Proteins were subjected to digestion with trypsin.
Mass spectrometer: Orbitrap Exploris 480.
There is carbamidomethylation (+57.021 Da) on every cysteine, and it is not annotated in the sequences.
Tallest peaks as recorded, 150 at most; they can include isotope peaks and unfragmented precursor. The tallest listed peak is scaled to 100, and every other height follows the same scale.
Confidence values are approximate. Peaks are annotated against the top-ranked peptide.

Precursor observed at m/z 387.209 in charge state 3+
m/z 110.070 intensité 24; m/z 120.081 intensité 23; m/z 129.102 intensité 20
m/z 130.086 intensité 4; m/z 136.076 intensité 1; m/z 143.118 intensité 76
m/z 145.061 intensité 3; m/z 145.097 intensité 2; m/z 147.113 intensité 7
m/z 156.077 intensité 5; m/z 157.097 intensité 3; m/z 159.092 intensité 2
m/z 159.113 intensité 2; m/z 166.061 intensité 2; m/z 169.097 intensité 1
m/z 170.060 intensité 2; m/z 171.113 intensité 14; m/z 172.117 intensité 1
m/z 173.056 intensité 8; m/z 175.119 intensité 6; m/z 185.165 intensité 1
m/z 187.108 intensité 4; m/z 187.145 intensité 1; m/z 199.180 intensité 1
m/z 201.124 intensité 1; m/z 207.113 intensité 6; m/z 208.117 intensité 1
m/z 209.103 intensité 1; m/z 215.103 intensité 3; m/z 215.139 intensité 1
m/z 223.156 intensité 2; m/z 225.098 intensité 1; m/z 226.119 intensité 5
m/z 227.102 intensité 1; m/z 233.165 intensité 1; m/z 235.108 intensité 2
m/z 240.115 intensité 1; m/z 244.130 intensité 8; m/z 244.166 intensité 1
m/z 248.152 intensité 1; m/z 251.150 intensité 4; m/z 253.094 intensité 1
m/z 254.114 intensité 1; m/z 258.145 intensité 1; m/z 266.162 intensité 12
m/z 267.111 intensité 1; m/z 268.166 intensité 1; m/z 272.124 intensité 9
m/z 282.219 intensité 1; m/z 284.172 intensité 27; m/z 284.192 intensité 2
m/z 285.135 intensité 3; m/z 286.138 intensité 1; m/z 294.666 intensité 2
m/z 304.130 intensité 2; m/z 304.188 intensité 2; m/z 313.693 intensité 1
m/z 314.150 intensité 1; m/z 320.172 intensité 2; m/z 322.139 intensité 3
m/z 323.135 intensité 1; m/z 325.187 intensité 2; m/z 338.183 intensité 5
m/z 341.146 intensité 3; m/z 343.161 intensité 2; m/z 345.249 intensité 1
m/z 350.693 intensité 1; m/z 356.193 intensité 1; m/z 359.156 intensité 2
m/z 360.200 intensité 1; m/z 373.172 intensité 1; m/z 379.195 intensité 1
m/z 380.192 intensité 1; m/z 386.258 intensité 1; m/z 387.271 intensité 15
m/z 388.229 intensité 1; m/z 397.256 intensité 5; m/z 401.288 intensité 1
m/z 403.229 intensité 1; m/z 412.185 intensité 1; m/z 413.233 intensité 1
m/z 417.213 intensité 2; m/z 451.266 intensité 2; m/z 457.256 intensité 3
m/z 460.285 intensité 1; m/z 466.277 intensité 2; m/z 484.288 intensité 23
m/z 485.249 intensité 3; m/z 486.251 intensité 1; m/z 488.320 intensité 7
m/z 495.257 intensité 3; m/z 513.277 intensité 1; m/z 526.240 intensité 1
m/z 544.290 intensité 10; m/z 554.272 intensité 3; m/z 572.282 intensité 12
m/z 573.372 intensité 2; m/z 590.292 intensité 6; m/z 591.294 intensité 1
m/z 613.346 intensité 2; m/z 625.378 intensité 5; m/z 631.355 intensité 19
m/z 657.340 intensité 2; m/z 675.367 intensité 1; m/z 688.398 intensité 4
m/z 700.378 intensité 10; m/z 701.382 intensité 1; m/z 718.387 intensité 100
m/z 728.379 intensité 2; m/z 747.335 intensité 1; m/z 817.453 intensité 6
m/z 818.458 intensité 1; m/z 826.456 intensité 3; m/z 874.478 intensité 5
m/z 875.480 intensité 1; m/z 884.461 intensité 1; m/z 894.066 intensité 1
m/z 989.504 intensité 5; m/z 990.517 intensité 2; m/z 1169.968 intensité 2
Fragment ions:
- y1, 147.113
- y2, 284.172
- y3, 397.256
- y4, 484.288
- y5, 631.355
- y6, 718.387
- y7, 817.453
- y8, 874.478
- y9, 989.504
- y9^2, 495.257
- b2, 171.113
- b4, 343.161
- y1-18, 129.102
- y1-17, 130.086
- y2-18, 266.162
- y4-18, 466.277
- y5-18, 613.346
- y6-18, 700.378
- y6-18^2, 350.693
- a2, 143.118
- a3, 258.145
- internal-DG-28, 145.061
- internal-GV, 157.097
- internal-VS-28, 159.113
- internal-VS-18, 169.097
- internal-DG, 173.056
- internal-VS, 187.108
- internal-SL, 201.124
- internal-SF-28, 207.113
- internal-VD, 215.103
- internal-LH-28, 223.156
- internal-GVS-18, 226.119
- internal-SF, 235.108
- internal-GVS, 244.130
- internal-LH, 251.150
- internal-VDG, 272.124
- internal-SFS-18, 304.130
- internal-SLH-18, 320.172
- internal-SFS, 322.139
- internal-SLH, 338.183
- internal-DGVS, 359.156
- internal-FSLH, 485.249
- immonium H, 110.070
- immonium F, 120.081
- b2+i, 172.117
- internal-SF-28+i, 208.117
- internal-FSLH+i, 486.251
- y6-18+i, 701.382
- y7+i, 818.458
- y8+i, 875.480
Candidate: AVDGVSFSLHK (0.99)
Elemental formula: C52H82N14O16 | Calculated monoisotopic mass: 1158.6033 Da | Bonds covered: 9 of 10 | Observed mass: 1158.605 Da | Termini: one end was not made by the enzyme